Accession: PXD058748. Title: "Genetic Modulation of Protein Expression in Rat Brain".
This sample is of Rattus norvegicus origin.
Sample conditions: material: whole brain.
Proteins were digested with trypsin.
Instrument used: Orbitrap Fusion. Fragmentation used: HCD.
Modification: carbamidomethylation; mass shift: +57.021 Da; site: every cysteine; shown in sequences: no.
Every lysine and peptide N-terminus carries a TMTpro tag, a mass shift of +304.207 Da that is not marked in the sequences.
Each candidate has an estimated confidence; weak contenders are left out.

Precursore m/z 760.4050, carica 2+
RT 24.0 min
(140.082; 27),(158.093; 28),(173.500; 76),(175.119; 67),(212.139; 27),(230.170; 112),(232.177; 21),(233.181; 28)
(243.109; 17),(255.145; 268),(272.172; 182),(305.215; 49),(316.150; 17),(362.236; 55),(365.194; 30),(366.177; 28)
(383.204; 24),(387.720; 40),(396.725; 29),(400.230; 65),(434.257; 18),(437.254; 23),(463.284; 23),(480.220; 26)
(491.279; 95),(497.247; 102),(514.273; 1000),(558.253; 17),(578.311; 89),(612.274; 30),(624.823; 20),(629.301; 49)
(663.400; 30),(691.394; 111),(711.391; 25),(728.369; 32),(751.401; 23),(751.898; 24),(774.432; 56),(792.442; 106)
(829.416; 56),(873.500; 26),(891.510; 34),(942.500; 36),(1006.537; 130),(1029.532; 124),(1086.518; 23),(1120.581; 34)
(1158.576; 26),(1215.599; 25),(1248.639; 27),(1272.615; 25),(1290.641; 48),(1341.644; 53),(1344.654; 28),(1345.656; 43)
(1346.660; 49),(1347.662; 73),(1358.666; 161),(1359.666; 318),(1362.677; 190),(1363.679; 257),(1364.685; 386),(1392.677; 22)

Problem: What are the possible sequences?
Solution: GESLTVDNQPR (high)

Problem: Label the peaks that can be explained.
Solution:
175.119 y1
272.172 y2
400.230 y3
514.273 y4
629.301 y5
728.369 y6
829.416 y7
942.500 y8
1029.532 y9
1158.576 y10
362.236 b1
491.279 b2
578.311 b3
691.394 b4
792.442 b5
891.510 b6
1006.537 b7
1120.581 b8
1248.639 b9
158.093 y1-NH3
255.145 y2-NH3
383.204 y3-NH3
497.247 y4-NH3
612.274 y5-NH3
774.432 b5-H2O
873.500 b6-H2O
463.284 a2
663.400 a4
751.401 prec-H2O++
751.898 prec-NH3++
243.109 int NQ
316.150 int TVD
305.215 intact tag

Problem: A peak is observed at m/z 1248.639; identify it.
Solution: m/z: 1248.639 | Ion: b9 | Description: the first 9 residues (GESLTVDNQ), charge 1+

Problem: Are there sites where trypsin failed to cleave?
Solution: No missed cleavages.

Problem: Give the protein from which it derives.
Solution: Exocyst complex component 4 (Exoc4, Q62824), residues 327 to 337.

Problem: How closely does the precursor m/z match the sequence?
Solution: The calculated m/z comes out at 760.4054, for an error of -0.5 ppm.